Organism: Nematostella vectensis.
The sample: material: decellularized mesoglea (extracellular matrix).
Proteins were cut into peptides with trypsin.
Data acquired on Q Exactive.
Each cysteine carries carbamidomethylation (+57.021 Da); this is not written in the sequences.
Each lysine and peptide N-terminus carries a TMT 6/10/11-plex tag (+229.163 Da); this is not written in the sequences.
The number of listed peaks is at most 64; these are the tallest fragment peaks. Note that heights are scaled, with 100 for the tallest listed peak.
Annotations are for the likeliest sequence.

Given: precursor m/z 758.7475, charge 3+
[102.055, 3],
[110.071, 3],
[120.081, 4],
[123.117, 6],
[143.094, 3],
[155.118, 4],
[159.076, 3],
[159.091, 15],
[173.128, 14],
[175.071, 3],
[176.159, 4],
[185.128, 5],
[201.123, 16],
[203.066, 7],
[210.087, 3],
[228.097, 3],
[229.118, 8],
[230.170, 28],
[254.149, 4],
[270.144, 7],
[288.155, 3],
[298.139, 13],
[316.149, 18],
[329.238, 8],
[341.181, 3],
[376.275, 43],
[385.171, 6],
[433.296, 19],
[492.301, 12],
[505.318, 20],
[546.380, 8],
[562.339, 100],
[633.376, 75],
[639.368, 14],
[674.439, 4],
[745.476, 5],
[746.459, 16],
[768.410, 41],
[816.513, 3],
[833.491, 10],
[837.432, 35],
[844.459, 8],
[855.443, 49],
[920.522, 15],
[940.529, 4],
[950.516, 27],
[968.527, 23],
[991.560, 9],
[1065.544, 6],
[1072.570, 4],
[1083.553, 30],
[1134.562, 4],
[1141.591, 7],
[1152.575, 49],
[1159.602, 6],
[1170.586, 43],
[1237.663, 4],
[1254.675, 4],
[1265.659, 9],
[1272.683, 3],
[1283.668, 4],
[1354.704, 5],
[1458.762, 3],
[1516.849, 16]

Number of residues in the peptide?
A total of 17 residues.

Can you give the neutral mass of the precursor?
(m/z − 1.00728) × 3 = 2273.221 Da.

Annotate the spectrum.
{"y1": 376.275, "y2": 505.318, "y3": 562.339, "y4": 633.376, "y5": 746.459, "y6": 833.491, "y7": 920.522, "y8": 991.560, "b1": 329.238, "b2": 492.301, "b3": 639.368, "b4": 768.410, "b5": 855.443, "b6": 968.527, "b7": 1083.553, "b8": 1170.586, "b9": 1283.668, "b10": 1354.704, "b5-H2O": 837.432, "b6-H2O": 950.516, "b7-H2O": 1065.544, "b8-H2O": 1152.575, "b9-H2O": 1265.659, "a6": 940.529, "AS internal": 159.076, "SL-CO internal": 173.128, "SS internal": 175.071, "LA internal": 185.128, "SL internal": 201.123, "DS internal": 203.066, "LD internal": 229.118, "SSL-H2O internal": 270.144, "SSL internal": 288.155, "SLD-H2O internal": 298.139, "SLD internal": 316.149, "imm E": 102.055, "imm F": 120.081, "whole tag": 230.170}

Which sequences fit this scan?
1. VYFESLDSLASSLAGEK [high]

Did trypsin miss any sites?
No, none.

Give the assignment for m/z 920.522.
m/z: 920.522 | Ion: y7 | Description: the last 7 residues (SSLAGEK), charge 1+